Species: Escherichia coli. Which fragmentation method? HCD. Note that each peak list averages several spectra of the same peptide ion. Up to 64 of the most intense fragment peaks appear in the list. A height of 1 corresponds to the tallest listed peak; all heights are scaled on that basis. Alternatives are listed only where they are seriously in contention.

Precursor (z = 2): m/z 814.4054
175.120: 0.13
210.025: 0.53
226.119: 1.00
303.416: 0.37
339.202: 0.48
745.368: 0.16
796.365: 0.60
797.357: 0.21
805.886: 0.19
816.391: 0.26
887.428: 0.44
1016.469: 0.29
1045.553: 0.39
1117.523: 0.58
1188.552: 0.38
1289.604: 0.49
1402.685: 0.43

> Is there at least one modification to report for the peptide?
Modifications to report: none.

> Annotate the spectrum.
y1 = 175.120, y6 = 745.368, y7 = 816.391, y8 = 887.428, y9 = 1016.469, y10 = 1117.523, y11 = 1188.552, y12 = 1289.604, y13 = 1402.685, b2 = 226.119, b3 = 339.202, parent-NH3 2+ = 805.886

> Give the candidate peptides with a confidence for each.
PQLTATEAAAQENQR (99%)